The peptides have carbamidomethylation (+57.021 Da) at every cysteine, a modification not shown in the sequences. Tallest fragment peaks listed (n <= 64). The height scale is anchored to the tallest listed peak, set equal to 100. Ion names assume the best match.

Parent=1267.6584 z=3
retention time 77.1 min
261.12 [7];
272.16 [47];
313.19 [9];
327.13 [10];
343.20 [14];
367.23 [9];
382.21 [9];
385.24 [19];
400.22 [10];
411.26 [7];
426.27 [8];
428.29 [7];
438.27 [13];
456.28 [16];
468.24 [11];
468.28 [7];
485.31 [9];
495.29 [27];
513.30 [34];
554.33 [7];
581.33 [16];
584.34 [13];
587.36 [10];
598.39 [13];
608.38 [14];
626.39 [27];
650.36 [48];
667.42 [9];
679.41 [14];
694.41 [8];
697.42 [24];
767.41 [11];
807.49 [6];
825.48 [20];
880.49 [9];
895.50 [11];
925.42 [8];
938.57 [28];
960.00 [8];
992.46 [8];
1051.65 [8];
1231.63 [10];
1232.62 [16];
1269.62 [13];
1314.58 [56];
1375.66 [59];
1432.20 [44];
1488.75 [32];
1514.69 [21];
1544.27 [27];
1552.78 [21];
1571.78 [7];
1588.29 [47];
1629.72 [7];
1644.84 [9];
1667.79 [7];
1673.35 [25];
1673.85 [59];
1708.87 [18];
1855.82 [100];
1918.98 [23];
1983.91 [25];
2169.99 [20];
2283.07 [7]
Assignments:
650.36 → y6
925.42 → y8
1314.58 → y11
1514.69 → y13
1629.72 → y14
1855.82 → y16
1983.91 → y17
992.46 → y17^2
2169.99 → y18
2283.07 → y19
1269.62 → y22^2
1375.66 → y24^2
1432.20 → y25^2
1488.75 → y26^2
1552.78 → y27^2
1588.29 → y28^2
1644.84 → y29^2
1673.35 → y30^2
1708.87 → y31^2
272.16 → b3
385.24 → b4
456.28 → b5
513.30 → b6
626.39 → b7
697.42 → b8
825.48 → b9
938.57 → b10
1051.65 → b11
1544.27 → y27-17^2
367.23 → b4-18
438.27 → b5-18
495.29 → b6-18
608.38 → b7-18
679.41 → b8-18
428.29 → a5
485.31 → a6
598.39 → a7
261.12 → int PY
313.19 → int LAQ
426.27 → int LAQI
468.24 → int PDAAL
581.33 → int PDAALL
1673.85 → y30^2 isotope
Top candidate: SALLAGLAQILPDAALLWKPEDTVPYECDGLAAYR (prob. 0.99)
Theoretical neutral mass: 3799.9495 Da
Precursor error: +1.0 ppm
Cleavages seen: 19 of 34
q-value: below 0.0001
Protein: FAD-binding protein (glcD1, Q0K752)
Order not fixed by the main ion series: S1-L3, P12-D13, A14-L16, P20-E21, T23-V24, P25-E27, C28-D29, G30-R35

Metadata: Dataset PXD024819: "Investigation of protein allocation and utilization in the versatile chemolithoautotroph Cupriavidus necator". The origin of the sample is Cupriavidus necator H16. Peptides were produced with trypsin as the protease. Peptides were fragmented with HCD and the spectra were recorded on Q Exactive HF.